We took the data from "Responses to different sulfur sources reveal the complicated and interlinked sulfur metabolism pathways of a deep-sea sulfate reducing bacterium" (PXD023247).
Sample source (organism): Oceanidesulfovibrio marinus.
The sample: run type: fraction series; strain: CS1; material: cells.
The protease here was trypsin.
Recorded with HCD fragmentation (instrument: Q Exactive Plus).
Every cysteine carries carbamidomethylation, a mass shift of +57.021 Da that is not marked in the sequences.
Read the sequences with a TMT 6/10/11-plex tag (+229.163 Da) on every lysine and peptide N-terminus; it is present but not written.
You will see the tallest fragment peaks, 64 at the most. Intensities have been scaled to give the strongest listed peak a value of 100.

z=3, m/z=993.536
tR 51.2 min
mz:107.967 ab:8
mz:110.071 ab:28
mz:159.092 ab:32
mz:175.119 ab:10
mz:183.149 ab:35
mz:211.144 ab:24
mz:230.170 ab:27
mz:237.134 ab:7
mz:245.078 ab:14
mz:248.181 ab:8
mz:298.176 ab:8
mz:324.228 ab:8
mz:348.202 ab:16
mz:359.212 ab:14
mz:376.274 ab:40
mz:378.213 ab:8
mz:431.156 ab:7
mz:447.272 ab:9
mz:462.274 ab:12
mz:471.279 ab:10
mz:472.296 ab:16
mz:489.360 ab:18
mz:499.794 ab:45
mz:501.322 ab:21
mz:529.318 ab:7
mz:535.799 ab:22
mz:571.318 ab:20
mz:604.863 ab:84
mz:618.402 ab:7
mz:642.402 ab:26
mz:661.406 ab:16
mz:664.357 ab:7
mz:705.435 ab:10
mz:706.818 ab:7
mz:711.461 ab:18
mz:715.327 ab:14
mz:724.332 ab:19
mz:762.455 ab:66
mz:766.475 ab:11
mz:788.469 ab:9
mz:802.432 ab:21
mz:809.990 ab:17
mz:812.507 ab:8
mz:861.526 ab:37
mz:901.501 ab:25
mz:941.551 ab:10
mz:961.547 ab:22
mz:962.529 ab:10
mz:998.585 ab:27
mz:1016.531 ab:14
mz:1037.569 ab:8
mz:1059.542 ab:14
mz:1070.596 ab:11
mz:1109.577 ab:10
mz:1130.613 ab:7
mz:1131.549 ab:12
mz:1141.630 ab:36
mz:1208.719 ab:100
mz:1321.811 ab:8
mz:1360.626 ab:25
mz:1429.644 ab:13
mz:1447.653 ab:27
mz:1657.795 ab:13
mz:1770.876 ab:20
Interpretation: EIGLCVDDNDSPIIPIHVGSELK (prob. 99%)
Mods: only the fixed ones; Formula: C125[13C]8H218N30[15N]2O42S; Explained intensity: 73%; Bonds covered: 19 of 22; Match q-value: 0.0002; Source protein: Pyridoxal phosphate-dependent aminotransferase family protein (DQK91_13205, A0A6P1ZG08); Organism: Oceanidesulfovibrio marinus; Order taken from the database: N9-D10, P12-I13, P15-I16
Assignments: y1 at 376.27, y2 at 489.36, y3 at 618.40, y4 at 705.44, y5 at 762.46, y6 at 861.53, y7 at 998.59, y7++ at 499.79, y9 at 1208.72, y9++ at 604.86, y10 at 1321.81, y10++ at 661.41, y12++ at 766.48, y13++ at 809.99, b1 at 359.21, b2 at 472.30, b3 at 529.32, b4 at 642.40, b5 at 802.43, b6 at 901.50, b7 at 1016.53, b8 at 1131.55, b10 at 1360.63, b11 at 1447.65, b13 at 1657.80, b14 at 1770.88, b17++ at 1059.54, b11-H2O at 1429.64, a3 at 501.32, int. PI-CO at 183.15, int. PI at 211.14, int. HV at 237.13, int. SPI at 298.18, int. PII at 324.23, int. PIH at 348.20, int. PIHV at 447.27, imm. H at 110.07, cleaved tag at 230.17